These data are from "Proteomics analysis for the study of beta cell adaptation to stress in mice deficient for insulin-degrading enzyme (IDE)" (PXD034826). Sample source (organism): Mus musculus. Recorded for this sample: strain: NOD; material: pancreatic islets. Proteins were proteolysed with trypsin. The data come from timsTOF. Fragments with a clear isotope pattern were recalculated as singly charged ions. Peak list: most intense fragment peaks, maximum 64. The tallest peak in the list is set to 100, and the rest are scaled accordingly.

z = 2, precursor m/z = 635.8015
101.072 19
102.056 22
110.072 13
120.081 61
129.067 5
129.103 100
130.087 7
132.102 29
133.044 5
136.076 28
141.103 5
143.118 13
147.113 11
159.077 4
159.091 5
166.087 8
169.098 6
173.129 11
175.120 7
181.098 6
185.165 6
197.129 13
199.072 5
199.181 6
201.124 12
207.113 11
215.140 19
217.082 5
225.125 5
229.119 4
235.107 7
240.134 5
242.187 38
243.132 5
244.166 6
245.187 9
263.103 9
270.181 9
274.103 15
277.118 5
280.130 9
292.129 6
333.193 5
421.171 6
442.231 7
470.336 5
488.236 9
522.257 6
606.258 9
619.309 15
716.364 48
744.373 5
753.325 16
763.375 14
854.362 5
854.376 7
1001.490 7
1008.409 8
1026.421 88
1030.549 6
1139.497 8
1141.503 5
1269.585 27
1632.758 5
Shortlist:
1. TGERYC[+57.0215]C[+57.0215]VIL: 90%
Mods: carbamidomethylation on C6 and carbamidomethylation on C7 | Formula: C53H87N15O17S2 | Mass error: +3.0 ppm | Share of listed intensity explained: 23% | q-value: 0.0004 | Protein match: Ubiquitin-like protein (Ubl3, Q3UYL1) | Position in protein: 108-117 | Taxon: Mus musculus | Precursor neutral mass: 1269.588 Da | Order taken from the database: T1-G2, E3-V8
Assigned peaks: [(132.10, "y1"), (245.19, "y2"), (159.08, "b2"), (1026.42, "b8"), (1139.50, "b9"), (1008.41, "b8-H2O"), (102.06, "imm. E"), (133.04, "imm. C(cam)"), (136.08, "imm. Y")]